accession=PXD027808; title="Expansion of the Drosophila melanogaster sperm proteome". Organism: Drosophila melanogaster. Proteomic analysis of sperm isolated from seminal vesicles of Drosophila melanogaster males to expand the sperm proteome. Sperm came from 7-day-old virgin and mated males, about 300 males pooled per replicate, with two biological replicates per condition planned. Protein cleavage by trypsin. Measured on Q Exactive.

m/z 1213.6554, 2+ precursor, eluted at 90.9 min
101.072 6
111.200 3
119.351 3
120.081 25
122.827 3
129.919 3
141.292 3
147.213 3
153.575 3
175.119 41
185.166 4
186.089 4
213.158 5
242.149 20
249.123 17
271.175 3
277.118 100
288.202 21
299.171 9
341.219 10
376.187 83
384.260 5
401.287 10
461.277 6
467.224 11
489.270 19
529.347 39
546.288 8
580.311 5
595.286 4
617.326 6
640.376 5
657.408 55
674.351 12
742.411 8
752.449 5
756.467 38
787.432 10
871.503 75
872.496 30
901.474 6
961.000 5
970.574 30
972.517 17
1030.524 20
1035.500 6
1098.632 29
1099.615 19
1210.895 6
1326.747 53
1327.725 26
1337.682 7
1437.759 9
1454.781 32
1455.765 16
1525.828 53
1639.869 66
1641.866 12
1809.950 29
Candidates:
1. FEVLQGLNAQLDQVDVQQIIR (prob. 99%)
PTMs: none | Chemical formula: C107H176N30O34 | Calculated monoisotopic mass: 2425.2965 Da | Mass error: -0.1 ppm | Share of listed intensity explained: 83%
Interpreted peaks:
ion	m/z
Imm-Q	101.072
Imm-F	120.081
y(1)	175.119
internal VL-CO	185.166
internal QG	186.089
internal VL	213.158
internal LQ	242.149
a(2)	249.123
y(2)-NH3	271.175
b(2)	277.118
y(2)	288.202
internal LQG	299.171
internal VLQ	341.219
b(3)	376.187
y(3)-NH3	384.260
y(3)	401.287
a(4)	461.277
b(4)	489.270
y(4)	529.347
b(5)	617.326
y(5)-NH3	640.376
y(5)	657.408
b(6)	674.351
y(6)	756.467
b(7)	787.432
y(7)	871.503
b(8)	901.474
y(17)-NH3 2+	961.000
y(8)	970.574
b(9)	972.517
y(9)	1098.632
y(11)	1326.747
y(12)-NH3	1437.759
y(12)	1454.781
y(13)	1525.828
y(14)	1639.869
y(16)	1809.950